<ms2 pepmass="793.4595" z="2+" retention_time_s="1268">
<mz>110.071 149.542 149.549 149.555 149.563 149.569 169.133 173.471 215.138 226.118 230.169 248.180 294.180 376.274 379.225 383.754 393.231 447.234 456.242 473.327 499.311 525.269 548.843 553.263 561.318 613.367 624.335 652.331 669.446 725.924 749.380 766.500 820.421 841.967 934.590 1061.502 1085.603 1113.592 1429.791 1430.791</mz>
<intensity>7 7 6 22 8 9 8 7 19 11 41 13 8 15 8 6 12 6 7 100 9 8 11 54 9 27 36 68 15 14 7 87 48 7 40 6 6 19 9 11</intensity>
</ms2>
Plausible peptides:
#1 [TMT6plex]-YC[Carbamidomethyl]VPAPPVPK[TMT6plex], 99%
Molecular formula: C69[13C]8H122N14[15N]2O17S
Theoretical neutral mass: 1584.9104 Da
Precursor mass error: -3.7 ppm
Bonds covered: 8 of 9
Protein: Uncharacterized protein (CTHT_0037870, G0S879)
Protein positions: 393-402
Species: Chaetomium thermophilum
Order taken from the database: P7-V8
Peaks accounted for: 230.169 (cleaved tag) | 294.180 (internal PPV) | 376.274 (y1) | 383.754 (y5(2+)) | 393.231 (b1) | 473.327 (y2) | 525.269 (a2) | 553.263 (b2) | 624.335 (a3) | 652.331 (b3) | 669.446 (y4) | 749.380 (b4) | 766.500 (y5) | 820.421 (b5) | 934.590 (y7) | 1085.603 (a8) | 1113.592 (b8)

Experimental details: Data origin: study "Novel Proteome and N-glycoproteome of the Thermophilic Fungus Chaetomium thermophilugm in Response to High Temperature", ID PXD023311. Species: Thermochaetoides thermophila. Experimental condition: strain: CGMCC 3.17990; material: mycelium; medium: CCM medium; time: 3 days growth; temperature: 30, 50 and 55 °C mixed in one TMT set; fraction: 2. Digestion enzyme: trypsin. Acquisition details: instrument Q Exactive Plus, fragmentation HCD.